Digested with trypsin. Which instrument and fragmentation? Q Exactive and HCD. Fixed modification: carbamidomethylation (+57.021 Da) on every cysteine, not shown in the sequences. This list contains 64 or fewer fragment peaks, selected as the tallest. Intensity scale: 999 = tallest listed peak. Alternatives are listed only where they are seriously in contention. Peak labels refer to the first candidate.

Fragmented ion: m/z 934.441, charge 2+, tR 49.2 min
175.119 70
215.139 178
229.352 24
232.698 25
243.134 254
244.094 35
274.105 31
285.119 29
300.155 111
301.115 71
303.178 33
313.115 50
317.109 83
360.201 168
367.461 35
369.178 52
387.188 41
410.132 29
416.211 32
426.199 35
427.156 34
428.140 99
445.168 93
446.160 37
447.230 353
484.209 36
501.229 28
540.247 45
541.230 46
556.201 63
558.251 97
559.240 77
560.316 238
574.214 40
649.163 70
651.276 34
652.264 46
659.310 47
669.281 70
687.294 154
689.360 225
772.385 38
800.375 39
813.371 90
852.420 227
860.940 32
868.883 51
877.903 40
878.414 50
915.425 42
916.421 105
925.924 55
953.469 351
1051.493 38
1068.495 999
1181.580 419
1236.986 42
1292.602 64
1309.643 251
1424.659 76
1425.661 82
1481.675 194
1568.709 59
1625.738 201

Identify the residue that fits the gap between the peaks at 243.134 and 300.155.
The peaks are 57.021 apart, matching glycine (G) with residue mass 57.021.

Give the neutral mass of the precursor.
That works out to 1866.867 Da: (m/z − 1.00728) × 2.

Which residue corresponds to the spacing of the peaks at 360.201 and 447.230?
The two peaks differ by 87.029; this matches serine (S), residue mass 87.032.

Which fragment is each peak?
175.119 y1
303.178 y3
360.201 y4
447.230 y5
560.316 y6
689.360 y7
852.420 y8
953.469 y9
1068.495 y10
1181.580 y11
1309.643 y12
1424.659 y13
1481.675 y14
1568.709 y15
1625.738 y16
813.371 y16++
877.903 y17++
243.134 b2
300.155 b3
387.188 b4
559.240 b6
687.294 b7
800.375 b8
1292.602 y12-NH3
868.883 y17-H2O++
369.178 b4-H2O
426.199 b5-H2O
541.230 b6-H2O
669.281 b7-H2O
215.139 a2
772.385 a8
925.924 prec-NH3++
244.094 int(DQ)
274.105 int(EGS)
301.115 int(GDQ)
317.109 int(GSGD)
1425.661 y13 M+1

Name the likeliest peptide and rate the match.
{"IEGSGDQIDTYELSGGAR": "firm"}

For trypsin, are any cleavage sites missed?
No, none.